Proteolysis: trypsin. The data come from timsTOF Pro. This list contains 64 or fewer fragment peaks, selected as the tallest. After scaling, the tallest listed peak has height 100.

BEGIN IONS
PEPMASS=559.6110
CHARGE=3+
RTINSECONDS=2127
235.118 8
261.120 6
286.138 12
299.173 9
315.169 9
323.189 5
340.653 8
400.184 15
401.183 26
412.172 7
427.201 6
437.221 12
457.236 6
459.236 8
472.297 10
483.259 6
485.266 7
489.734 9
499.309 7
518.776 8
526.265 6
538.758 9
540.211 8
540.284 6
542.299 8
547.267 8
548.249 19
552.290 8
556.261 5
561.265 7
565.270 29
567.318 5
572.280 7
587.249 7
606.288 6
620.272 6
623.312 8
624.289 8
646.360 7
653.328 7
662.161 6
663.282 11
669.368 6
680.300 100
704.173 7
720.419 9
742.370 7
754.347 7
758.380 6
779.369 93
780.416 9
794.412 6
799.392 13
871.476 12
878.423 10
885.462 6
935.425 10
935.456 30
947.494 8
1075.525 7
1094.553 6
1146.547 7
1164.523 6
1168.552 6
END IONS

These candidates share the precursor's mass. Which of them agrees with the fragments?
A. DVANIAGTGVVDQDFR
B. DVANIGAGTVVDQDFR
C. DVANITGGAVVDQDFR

Candidate A: DVANIAGTGVVDQDFR.

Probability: 0.99
Annotation:
680.300	y5
779.369	y6
935.456	y8
565.270	y4
548.249	y4-NH3
400.184	b4
799.392	b9
437.221	y3
286.138	b3
663.282	y5-NH3
878.423	y7
299.173	internal ANI
538.758	y10-NH3++
623.312	b7-H2O
340.653	y5++
547.267	y10++
624.289	b7-NH3
1146.547	y11-H2O
1075.525	y10-H2O
742.370	b8
1094.553	b12-H2O